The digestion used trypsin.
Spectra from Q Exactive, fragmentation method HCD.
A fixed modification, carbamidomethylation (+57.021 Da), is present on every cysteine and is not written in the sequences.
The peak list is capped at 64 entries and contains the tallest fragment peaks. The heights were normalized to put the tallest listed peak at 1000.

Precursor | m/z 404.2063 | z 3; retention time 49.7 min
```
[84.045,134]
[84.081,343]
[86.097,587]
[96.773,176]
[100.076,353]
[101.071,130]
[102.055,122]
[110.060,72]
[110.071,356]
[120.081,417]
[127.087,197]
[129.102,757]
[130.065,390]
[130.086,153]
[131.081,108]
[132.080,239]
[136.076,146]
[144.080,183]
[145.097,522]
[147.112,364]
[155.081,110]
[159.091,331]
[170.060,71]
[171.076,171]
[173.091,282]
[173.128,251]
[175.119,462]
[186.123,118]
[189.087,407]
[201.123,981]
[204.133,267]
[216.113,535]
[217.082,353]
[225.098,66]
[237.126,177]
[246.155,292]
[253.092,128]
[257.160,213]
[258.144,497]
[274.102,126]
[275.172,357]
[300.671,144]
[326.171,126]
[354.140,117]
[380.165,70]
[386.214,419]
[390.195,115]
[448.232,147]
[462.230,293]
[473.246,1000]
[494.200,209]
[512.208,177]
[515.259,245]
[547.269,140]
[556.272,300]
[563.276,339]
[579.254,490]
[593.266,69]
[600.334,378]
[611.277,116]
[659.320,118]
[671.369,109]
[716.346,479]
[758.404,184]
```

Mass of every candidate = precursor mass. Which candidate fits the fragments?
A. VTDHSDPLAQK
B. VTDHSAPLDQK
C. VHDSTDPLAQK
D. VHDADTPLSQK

Candidate B. Tally of matched b and y ions: 7 for A, 11 for B, 4 for C and 3 for D.

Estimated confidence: 0.99
Fragment matches: {"84.045": "imm. Q-NH3", "84.081": "imm. K-NH3", "86.097": "imm. L/I", "101.071": "imm. Q", "110.071": "imm. H", "129.102": "y1-H2O", "130.086": "y1-NH3", "147.112": "y1", "173.128": "a2", "201.123": "b2", "257.160": "y2-H2O", "258.144": "y2-NH3", "275.172": "y2", "300.671": "y5^2", "326.171": "internal PLD", "354.140": "internal TDH", "390.195": "y3", "448.232": "y8^2", "547.269": "y10-H2O^2", "556.272": "y10^2", "593.266": "b6-H2O", "600.334": "y5", "611.277": "b6", "671.369": "y6", "758.404": "y7"}